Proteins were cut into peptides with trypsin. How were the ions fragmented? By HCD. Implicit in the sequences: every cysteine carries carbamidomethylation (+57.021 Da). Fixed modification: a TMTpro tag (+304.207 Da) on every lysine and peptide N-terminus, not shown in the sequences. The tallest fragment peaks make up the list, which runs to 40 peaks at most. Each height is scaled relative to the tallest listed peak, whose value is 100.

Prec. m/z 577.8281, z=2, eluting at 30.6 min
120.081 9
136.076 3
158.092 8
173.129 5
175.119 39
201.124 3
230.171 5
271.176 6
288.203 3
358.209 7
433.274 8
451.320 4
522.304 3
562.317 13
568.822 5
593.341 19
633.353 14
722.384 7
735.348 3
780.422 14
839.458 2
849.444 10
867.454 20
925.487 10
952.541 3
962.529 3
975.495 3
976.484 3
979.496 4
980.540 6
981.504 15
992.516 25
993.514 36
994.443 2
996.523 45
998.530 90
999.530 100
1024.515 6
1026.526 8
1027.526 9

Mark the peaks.
175.119: y1 +R
288.203: y2 +I
522.304: y4 +FS
593.341: y5 +A
722.384: y6 +E
433.274: b1 +Q
562.317: b2 +E
633.353: b3 +A
780.422: b4 +F
867.454: b5 +S
980.540: b6 +I
158.092: y1-NH3
271.176: y2-NH3
358.209: y3-NH3
849.444: b5-H2O
962.529: b6-H2O
839.458: a5
952.541: a6
568.822: precursor-H2O 2+
120.081: imm(F)

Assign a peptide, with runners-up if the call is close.
QEAFSIR
Match confidence: 99%

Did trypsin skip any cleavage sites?
Missed sites: 0.